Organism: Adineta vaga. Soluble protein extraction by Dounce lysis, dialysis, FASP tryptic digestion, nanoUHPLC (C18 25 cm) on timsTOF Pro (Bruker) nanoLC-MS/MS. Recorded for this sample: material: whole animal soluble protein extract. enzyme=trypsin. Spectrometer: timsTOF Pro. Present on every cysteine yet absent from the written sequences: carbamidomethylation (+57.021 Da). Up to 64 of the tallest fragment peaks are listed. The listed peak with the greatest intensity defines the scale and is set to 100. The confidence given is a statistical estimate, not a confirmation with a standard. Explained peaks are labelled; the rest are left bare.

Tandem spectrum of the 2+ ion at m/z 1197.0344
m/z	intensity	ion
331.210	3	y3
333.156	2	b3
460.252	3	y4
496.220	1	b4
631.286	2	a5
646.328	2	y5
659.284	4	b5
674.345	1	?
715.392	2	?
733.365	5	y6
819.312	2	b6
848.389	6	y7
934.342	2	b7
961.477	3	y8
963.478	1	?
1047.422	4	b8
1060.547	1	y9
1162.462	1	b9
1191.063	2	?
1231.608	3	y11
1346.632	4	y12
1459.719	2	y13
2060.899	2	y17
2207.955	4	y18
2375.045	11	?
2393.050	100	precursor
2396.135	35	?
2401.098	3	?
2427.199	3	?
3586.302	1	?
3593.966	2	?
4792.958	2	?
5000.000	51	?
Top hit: GQFYYCDIDGNVIDSWEGVR (confidence 99%)
PTMs: only the fixed ones
Formula: C106H149N27O35S
Monoisotopic mass: 2392.0430 Da
Precursor mass error: +4.7 ppm
Matched intensity: 58%
Bond coverage: 15 of 19
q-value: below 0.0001